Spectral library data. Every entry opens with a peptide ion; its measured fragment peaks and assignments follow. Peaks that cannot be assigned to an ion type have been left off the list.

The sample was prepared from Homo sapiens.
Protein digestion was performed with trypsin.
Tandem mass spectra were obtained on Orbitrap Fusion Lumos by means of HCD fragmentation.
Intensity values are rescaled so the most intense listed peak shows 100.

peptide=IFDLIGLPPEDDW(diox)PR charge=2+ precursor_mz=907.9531
159.0919 3 imm. W
175.1187 5 y1
199.1796 3 LI-CO internal
201.1232 2 DL-CO internal
227.1031 3 PE internal
227.1762 3 LI internal
229.1193 2 DL internal
233.1648 5 a2
261.1598 4 b2
272.1716 17 y2
284.1965 4 LIG internal
342.2010 4 DLI internal
376.1872 29 b3
397.2821 4 LIGL internal
399.2241 4 DLIG internal
461.2764 7 a4
489.2713 9 b4
490.2462 8 y3
522.2291 4 y8++
605.2724 6 y4
631.3836 3 a6
641.3672 2 b6-H2O
659.3780 10 b6
772.2768 6 PPEDDW(diox) internal
946.3923 4 y7
1025.4336 5 y8-H2O
1026.4078 3 y8-NH3
1043.4440 100 y8
1156.5336 7 y9
1213.5490 42 y10
1326.6321 10 y11
1554.7301 3 y13
Certainty: 90%

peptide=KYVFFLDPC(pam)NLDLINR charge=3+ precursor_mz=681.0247
175.1189 35 y1
289.1622 16 y2
386.1505 9 PC(pam)N internal
391.2352 15 b3
402.2465 28 y3
515.3315 55 y4
538.3035 19 b4
556.2859 22 y9-NH3++
564.7972 58 y9++
630.3584 100 y5
685.3727 33 b5
743.4420 46 y6
798.4560 25 b6
840.4584 14 y7-NH3
857.4847 76 y7
895.4712 9 b7-H2O
913.4855 87 b7
1014.5137 10 y8-NH3
1031.5331 29 y8
1111.5568 12 y9-NH3
1128.5859 33 y9
1184.5745 14 b9
1298.6155 10 b10
Certainty: 90%

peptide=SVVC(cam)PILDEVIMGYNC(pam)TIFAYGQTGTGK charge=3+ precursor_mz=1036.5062
159.1126 13 a2
187.1074 18 b2
193.0974 4 GY-CO internal
204.1340 9 y2
221.0920 3 GY internal
260.1062 9 VC(cam) internal
261.1029 3 NC(pam)-CO internal
278.1141 3 YN internal
286.1763 18 b3
289.0965 4 NC(pam) internal
305.1815 7 y3
324.2280 4 PIL internal
335.1347 6 GYN internal
344.1460 4 DEV internal
344.1955 3 y4-H2O
362.2039 17 y4
371.1750 11 C(cam)PI internal
418.2136 4 a4
428.1945 3 b4-H2O
439.2555 11 PILD internal
446.2079 14 b4
457.2299 5 LDEV internal
463.2517 25 y5
466.1769 7 MGYN internal
470.2465 3 VC(cam)PI internal
484.2579 5 C(cam)PIL internal
568.2991 8 PILDE internal
574.2859 5 y6-NH3
591.3103 6 y6
630.3212 4 y7-H2O
638.3342 3 b6-H2O
648.3321 54 y7
656.3438 10 b6
667.3671 16 PILDEV internal
751.4201 4 b7-H2O
769.4274 10 b7
793.3845 4 y8-H2O
811.3961 54 y8
864.4232 3 y9-H2O
882.4333 52 y9
995.4850 8 b9-H2O
1011.4946 6 y10-H2O
1012.4832 4 y10-NH3
1013.4981 18 b9
1029.5016 100 y10
1094.5558 8 b10-H2O
1112.5670 24 b10
1124.5667 3 y11-H2O
1142.5840 33 y11
1207.6323 6 b11-H2O
1225.6466 19 b11
1243.6315 28 y12
1356.6870 7 b12
1413.7106 6 b13
1417.6770 15 y13
1531.7208 14 y14
1694.7766 5 y15
1734.7867 4 y16-NH3
1751.8009 12 y16
1882.8385 7 y17
Certainty: 90%

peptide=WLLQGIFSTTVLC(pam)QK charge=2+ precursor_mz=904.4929
147.1130 7 y1
159.0917 18 imm. W
186.0878 4 QG internal
199.1800 4 LL-CO internal
227.1761 4 LL internal
242.1504 19 LQ internal
258.1458 7 y2-NH3
272.1762 87 a2
275.1727 7 y2
299.1721 25 LQG internal
300.1713 92 b2
318.1819 3 GIF internal
355.2336 4 LLQ internal
412.2558 7 LLQG internal
413.2558 18 b3
449.2195 50 y3
524.2897 5 b4-NH3
541.3144 8 b4
562.3041 39 y4
570.3370 5 a5
581.3069 8 b5-NH3
598.3381 10 b5
661.3719 15 y5
683.4299 4 a6
689.3615 6 y12-H2O++
711.4178 5 b6
762.4211 22 y6
863.4672 21 y7
950.4971 46 y8
1080.5488 5 y9-NH3
1097.5664 100 y9
1210.6526 21 y10
1250.6517 6 y11-NH3
1267.6724 87 y11
1377.7197 5 y12-H2O
1378.7025 23 y12-NH3
1395.7279 33 y12
1508.8123 32 y13
Certainty: 90%